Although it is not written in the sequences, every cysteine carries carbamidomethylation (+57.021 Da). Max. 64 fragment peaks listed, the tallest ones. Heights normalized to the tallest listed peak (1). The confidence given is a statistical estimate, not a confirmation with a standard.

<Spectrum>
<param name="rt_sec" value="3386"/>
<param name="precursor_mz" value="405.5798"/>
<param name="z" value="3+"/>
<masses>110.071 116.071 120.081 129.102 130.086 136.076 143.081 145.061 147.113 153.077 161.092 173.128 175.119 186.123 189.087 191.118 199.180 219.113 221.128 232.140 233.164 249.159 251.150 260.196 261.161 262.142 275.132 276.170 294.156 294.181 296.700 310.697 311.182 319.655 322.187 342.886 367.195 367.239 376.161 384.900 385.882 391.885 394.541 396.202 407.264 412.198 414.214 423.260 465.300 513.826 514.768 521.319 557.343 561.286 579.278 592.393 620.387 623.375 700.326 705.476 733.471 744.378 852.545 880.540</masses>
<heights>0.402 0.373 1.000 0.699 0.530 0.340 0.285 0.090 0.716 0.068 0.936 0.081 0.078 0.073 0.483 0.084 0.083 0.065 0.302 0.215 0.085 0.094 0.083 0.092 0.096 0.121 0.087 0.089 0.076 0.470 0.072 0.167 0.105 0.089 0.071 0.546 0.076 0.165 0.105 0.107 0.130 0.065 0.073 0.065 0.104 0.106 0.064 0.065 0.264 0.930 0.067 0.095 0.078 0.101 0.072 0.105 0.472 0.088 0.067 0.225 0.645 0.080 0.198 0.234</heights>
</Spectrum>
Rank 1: TSPGRPIVLFK
Match probability: 99%
Precursor mass error: -0.6 ppm
Bond coverage: 6 of 10
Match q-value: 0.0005
From protein: Predicted proline-serine-threonine phosphatase-interacting protein (PSTPIP) (A0A0F7SXV0)
Residues the ladder does not order: G4-V8
Peak labels: 147.113 = y1, 294.181 = y2, 407.264 = y3, 465.300 = y8++, 513.826 = y9++, 342.886 = y9+++, 557.343 = y10++, 189.087 = b2, 129.102 = y1-H2O, 130.086 = y1-NH3, 276.170 = y2-H2O, 161.092 = a2, 311.182 = PGR internal, 521.319 = PGRPI internal, 620.387 = PGRPIV internal, 120.081 = F immonium

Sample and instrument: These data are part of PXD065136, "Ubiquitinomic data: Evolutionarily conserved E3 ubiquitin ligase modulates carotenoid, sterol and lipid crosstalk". In terms of species, the sample is from Phaffia rhodozyma. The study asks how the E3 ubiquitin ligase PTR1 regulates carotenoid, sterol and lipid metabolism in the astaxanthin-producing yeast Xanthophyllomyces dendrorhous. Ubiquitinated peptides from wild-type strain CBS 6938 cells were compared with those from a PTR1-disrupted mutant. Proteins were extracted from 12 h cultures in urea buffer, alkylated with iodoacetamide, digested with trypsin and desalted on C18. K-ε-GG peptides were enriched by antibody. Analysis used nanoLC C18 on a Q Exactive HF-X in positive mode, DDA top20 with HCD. Sample details: strain: CBS 6938; material: cells; time: 12 h culture; extract: K-ε-GG ubiquitin remnant peptide enrichment. Proteolysis was carried out with trypsin. The instrument in this experiment was Q Exactive HF-X; ions were fragmented by HCD.